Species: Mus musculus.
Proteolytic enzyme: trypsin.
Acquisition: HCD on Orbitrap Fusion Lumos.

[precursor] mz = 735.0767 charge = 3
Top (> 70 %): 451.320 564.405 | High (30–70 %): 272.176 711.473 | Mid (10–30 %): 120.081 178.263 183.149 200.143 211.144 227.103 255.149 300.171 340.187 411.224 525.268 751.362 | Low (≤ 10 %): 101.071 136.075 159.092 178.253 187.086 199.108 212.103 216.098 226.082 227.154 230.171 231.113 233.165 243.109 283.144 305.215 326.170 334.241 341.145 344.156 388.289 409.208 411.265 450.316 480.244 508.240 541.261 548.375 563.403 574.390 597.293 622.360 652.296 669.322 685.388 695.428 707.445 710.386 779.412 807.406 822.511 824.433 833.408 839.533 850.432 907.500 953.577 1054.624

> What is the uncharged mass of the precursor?
Computed: 2202.208 Da. Method: (m/z − 1.00728) × 3.

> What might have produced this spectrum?
WLPLEANPEVTNQFLK[TMTpro], high

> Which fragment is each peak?
immonium Q (101.071), immonium F (120.081), immonium W (159.092), int LP-CO (183.149), int PE-CO (199.108), int LP (211.144), int NP (212.103), int TN (216.098), int PE (227.103), int NQ (243.109), a2 (272.176), b2 (300.171), whole tag (305.215), int PEV (326.170), int PLE (340.187), int NPE (341.145), int TNQ (344.156), int PLEA (411.224), y1 (451.320), int PLEAN (525.268), int PEVTN (541.261), y2 (564.405), int PEVTNQ (669.322), b6 (710.386), y3 (711.473), b7-NH3 (807.406), y4-NH3 (822.511), b7 (824.433), y4 (839.533), y5 (953.577), y6 (1054.624)

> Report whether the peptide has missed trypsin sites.
Missed cleavages: none.